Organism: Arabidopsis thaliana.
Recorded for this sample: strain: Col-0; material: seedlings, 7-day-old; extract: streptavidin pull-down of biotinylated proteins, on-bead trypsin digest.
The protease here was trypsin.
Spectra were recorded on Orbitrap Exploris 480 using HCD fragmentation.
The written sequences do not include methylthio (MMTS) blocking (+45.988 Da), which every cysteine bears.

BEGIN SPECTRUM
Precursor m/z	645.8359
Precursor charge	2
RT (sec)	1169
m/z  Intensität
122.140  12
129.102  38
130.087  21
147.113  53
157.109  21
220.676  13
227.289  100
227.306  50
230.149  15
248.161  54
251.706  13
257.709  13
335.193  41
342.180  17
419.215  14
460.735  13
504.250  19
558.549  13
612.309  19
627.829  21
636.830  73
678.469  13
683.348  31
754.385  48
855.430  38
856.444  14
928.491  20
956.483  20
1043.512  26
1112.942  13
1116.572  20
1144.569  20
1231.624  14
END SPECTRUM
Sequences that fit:
1) RPASEAAATTSTK	0.99
Chemical formula: C52H91N17O21; Matched intensity: 62%; Backbone bonds with an ion: 7 of 12; Neutral mass: 1289.657 Da; Order not fixed by the main ion series: R1-A6
Matched peaks: 147.113: y1 | 248.161: y2 | 335.193: y3 | 612.309: b6 | 683.348: b7 | 342.180: b7^2+ | 754.385: b8 | 855.430: b9 | 956.483: b10 | 1043.512: b11 | 1144.569: b12 | 129.102: y1-H2O | 130.087: y1-NH3 | 230.149: y2-H2O | 419.215: y4-NH3 | 928.491: a10 | 1116.572: a12 | 636.830: precursor-H2O^2+